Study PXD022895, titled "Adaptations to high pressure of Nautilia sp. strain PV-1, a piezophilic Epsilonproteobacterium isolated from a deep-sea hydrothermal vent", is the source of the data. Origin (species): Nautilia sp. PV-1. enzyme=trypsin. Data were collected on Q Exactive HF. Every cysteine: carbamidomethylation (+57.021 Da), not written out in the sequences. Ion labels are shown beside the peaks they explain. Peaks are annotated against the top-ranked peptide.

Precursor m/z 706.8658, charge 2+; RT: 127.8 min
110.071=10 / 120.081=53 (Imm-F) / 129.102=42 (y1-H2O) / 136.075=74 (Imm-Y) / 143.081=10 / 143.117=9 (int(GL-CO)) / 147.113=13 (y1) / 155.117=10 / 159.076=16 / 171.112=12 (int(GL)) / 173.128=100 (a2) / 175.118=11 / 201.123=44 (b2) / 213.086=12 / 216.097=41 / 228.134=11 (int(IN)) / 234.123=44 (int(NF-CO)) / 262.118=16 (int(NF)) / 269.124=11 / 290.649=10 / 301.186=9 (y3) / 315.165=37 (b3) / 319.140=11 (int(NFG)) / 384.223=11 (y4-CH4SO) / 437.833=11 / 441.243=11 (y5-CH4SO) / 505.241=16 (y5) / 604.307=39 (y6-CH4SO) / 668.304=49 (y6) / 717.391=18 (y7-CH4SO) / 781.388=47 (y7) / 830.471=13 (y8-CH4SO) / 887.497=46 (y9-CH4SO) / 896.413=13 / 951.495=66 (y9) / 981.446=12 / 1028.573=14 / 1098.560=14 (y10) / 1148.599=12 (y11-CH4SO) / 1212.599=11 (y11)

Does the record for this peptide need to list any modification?
Yes. Modification entry: oxidation on M10.

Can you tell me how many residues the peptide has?
Length: 13 residues.

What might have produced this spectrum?
1) SINFGLIYGM[Oxidation]GPK	0.99